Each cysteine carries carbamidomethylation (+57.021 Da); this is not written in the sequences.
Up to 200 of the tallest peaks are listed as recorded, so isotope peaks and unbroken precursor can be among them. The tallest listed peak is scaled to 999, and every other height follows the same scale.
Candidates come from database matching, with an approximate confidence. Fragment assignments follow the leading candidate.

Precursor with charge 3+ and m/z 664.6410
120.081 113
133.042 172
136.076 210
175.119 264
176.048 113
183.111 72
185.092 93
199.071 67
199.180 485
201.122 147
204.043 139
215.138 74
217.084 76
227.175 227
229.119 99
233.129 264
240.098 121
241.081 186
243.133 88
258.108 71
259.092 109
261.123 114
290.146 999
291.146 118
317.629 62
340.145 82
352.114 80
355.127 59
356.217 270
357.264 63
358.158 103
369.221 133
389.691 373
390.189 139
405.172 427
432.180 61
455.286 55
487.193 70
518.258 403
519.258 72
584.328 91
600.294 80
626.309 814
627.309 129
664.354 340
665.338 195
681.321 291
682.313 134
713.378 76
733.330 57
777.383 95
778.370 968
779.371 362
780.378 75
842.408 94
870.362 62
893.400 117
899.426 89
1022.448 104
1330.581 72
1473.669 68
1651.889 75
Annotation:
* 175.119 = y1 +R
* 290.146 = y2 +D
* 405.172 = y3 +N[Deamidated]
* 518.258 = y4 +L
* 681.321 = y5 +Y
* 778.370 = y6 +P
* 389.691 = y6²⁺
* 893.400 = y7 +D
* 1022.448 = y8 +E
* 227.175 = b2 +II
* 356.217 = b3 +E
* 455.286 = b4 +V
* 584.328 = b5 +E
* 713.378 = b6 +E
* 842.408 = b7 +E
* 199.180 = a2
* 201.122 = int. EV-CO
* 215.138 = int. IE-CO
* 229.119 = int. EV
* 233.129 = int. PY-CO
* 240.098 = int. EQ-H2O
* 241.081 = int. EE-H2O
* 243.133 = int. IE
* 258.108 = int. EQ
* 259.092 = int. EE
* 261.123 = int. PY
* 358.158 = int. EVE
* 136.076 = Y immonium
* 291.146 = y2 13C
* 390.189 = y6²⁺ 13C
* 519.258 = y4 13C
* 779.371 = y6 13C
* 780.378 = y6 13C2
Possible identities:
  IIEVEEEQEDPYLN[Deamidated]DR - 99%
PTMs: deamidation on N14
Chemical formula: C85H130N20O35
Theoretical neutral mass: 1990.9007 Da
Taxon: Homo sapiens
Order taken from the database: none

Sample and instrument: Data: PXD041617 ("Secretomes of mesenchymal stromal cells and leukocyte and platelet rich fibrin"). The biological source of the sample is Homo sapiens. Conditions of this sample: material: L-PRF conditioned medium; extract: conditioned medium, 3 kDa ultrafiltration. The peptides come from proteins digested with trypsin. Recorded with HCD fragmentation (instrument: LTQ Orbitrap Elite).